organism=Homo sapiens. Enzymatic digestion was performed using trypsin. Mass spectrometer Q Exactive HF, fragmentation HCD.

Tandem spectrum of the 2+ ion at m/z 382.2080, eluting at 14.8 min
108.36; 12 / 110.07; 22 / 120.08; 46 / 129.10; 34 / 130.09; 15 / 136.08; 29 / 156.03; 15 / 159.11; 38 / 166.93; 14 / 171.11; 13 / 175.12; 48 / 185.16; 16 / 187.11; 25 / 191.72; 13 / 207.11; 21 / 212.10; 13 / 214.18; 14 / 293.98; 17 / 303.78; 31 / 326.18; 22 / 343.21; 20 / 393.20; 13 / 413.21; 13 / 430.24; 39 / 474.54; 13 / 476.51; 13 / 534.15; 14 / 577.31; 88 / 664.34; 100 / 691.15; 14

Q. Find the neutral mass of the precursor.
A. M = (m/z − 1.00728) × 2 = 762.401 Da.

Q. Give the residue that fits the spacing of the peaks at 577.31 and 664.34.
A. A gap of 87.03 fits serine (S), residue mass 87.03.

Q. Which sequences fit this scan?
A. VSFSPAR (0.99)

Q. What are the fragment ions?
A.
m/z 120.08: imm(F)
m/z 159.11: a2
m/z 175.12: y1
m/z 187.11: b2
m/z 207.11: y4-NH3^2
m/z 326.18: y3-NH3
m/z 343.21: y3
m/z 413.21: y4-NH3
m/z 430.24: y4
m/z 577.31: y5
m/z 664.34: y6